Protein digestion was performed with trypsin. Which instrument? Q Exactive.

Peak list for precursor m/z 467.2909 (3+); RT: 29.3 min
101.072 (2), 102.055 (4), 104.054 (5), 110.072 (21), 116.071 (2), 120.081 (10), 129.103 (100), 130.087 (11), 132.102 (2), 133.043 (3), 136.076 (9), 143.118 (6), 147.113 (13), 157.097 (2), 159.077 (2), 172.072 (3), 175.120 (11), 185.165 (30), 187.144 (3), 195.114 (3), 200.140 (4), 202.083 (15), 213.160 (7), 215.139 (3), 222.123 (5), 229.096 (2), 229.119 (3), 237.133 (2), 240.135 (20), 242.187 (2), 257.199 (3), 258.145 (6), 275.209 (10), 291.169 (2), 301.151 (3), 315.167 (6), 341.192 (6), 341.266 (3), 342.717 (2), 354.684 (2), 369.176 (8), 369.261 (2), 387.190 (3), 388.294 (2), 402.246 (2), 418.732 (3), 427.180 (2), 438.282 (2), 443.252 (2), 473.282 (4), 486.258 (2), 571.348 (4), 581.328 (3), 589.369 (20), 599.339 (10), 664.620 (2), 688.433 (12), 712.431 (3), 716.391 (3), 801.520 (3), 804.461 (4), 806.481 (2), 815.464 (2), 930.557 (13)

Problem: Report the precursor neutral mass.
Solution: First m/z − 1.00728, then × 3: 1398.851 Da.

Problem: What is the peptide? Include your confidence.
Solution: LVEKEIVSNIKK
Estimated probability: 99%
Lower-ranked matches: -

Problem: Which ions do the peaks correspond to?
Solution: 102.055 is Imm-E; 129.103 is y_1-H2O; 130.087 is y_1-NH3; 147.113 is y_1; 185.165 is a_2; 213.160 is b_2; 257.199 is y_2-H2O; 275.209 is y_2; 291.169 is b_5-H2O²⁺; 301.151 is internal VSN; 315.167 is internal SNI; 369.176 is internal EKE-H2O; 387.190 is internal EKE; 388.294 is y_3; 486.258 is internal VEKE; 571.348 is y_5-H2O; 581.328 is b_5-H2O; 589.369 is y_5; 599.339 is b_5; 688.433 is y_6; 712.431 is b_6; 801.520 is y_7; 930.557 is y_8

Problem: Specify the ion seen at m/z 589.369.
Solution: mz=589.369; ion=y_5; description=the last 5 residues (SNIKK), charge 1+